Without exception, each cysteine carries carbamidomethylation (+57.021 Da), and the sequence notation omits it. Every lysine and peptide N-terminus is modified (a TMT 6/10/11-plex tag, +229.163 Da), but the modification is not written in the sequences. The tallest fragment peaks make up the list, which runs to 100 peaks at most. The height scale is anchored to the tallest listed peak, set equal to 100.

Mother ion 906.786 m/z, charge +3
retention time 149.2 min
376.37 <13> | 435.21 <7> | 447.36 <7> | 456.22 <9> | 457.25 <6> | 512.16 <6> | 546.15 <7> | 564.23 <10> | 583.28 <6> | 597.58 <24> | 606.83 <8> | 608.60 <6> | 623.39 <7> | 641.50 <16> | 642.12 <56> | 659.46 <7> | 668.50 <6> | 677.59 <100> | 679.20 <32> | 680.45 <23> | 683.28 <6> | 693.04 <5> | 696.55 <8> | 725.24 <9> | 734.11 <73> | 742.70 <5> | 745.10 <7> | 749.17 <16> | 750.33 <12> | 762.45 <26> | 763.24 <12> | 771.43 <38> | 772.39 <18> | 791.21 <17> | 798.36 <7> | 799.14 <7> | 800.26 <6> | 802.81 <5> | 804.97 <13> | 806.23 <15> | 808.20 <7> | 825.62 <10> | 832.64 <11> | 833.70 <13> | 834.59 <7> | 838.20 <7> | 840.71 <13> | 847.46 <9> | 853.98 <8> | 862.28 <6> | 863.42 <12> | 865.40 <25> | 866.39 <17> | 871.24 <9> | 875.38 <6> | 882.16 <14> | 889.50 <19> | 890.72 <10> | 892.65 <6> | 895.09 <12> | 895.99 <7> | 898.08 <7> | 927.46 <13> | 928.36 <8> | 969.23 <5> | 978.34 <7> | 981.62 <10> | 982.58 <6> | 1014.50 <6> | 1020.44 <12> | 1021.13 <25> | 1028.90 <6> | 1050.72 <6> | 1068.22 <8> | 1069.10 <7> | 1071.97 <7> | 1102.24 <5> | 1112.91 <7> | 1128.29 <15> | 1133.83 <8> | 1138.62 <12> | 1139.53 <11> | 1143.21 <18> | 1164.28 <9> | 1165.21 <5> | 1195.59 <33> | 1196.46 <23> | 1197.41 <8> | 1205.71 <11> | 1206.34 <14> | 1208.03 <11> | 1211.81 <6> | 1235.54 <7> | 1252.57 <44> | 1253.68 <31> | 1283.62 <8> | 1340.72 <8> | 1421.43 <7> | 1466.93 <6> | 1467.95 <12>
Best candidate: ITAAGQPLTEAALGGCLWDEMER
How sure: confident, 99%
Elemental formula: C114[13C]4H189N30[15N]O38S2; Observed mass: 2717.336 Da; Residues whose order the peaks leave open: I1-Q6, P7-L8, T9-E10, E22-R23
Assignments: b12++ 677.59; b13++ 734.11; b11++ 642.12; y10 1252.57; b6 771.43; y9 1195.59; y5 679.20; y10 iso1 1253.68; b14++ 762.45; y6 865.40; y9 iso1 1196.46; b6 iso1 772.39; b15++ 791.21; y6 iso1 866.39; b17++ 927.46; y8 1138.62; b18++ 1020.44; b21++ 1208.03; y8 iso1 1139.53; b8 981.62; y4 564.23; b16++ 871.24; y6-H2O 847.46; b13-H2O++ 725.24; y10-NH3 1235.54; y7 978.34; y3 435.21; b10 1211.81; b13 1466.93; y11++ 683.28; b8 iso1 982.58

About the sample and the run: This sample is of Paratrimastix pyriformis origin. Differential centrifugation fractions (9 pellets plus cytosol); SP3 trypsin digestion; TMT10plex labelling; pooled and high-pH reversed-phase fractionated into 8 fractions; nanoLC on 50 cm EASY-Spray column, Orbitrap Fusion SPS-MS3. Digested with trypsin. For these measurements the instrument was Orbitrap Fusion and fragmentation was done by CID. Expect fragment mass errors of up to 0.5 m/z.